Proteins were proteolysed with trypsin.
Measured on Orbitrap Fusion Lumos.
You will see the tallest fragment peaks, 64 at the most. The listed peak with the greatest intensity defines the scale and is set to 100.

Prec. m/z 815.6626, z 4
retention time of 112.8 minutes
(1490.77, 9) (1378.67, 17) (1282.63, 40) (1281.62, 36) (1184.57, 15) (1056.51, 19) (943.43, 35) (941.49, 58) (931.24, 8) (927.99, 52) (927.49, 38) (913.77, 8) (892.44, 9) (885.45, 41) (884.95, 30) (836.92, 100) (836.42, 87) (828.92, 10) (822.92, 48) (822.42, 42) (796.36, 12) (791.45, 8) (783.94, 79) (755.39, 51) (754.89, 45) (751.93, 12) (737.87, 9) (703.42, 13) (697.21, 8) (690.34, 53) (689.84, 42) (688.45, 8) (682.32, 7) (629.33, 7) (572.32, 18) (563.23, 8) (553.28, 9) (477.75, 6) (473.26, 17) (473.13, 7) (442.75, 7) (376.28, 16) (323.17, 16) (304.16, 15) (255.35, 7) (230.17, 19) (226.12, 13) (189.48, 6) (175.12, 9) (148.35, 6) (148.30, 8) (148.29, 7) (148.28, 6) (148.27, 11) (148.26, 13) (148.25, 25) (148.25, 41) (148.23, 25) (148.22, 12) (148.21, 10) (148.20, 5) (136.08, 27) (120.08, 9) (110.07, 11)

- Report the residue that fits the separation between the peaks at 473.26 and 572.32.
  A gap of 99.06 fits valine (V), residue mass 99.07.

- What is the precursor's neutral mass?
  Neutral mass: 3258.621 Da; formula: (m/z − 1.00728) × 4.

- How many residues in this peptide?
  Peptide length = 26 residues.

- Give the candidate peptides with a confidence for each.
  [+229.1629]-ENVPENNRPATGYPLPPQIFNESQYR
Conf.: secure
Runners-up: none

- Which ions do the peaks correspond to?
    836.92 b13(2+) M+1
  836.42 b13(2+)
  941.49 b15(2+)
  690.34 y11(2+) M+1
  755.39 b12(2+) M+1
  754.89 b12(2+)
  689.84 y11(2+)
  885.45 b14(2+) M+1
  1282.63 y10 M+1
  1281.62 y10
  943.43 y7
  884.95 b14(2+)
  136.08 imm(Y)
  1056.51 y8
  230.17 cleaved tag
  572.32 b3
  1378.67 y11
  473.26 b2
  323.17 internal-PPQ
  1184.57 y9
  796.36 y6
  737.87 y12-NH3(2+)
  553.28 y4
  120.08 imm(F)
  175.12 y1
  682.32 y5

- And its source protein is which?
  SH3 domain-binding glutamic acid-rich-like protein 1 (SH3BGRL, A0ABI7VRT6), residues 51 to 76.

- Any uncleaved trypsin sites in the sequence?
  None present.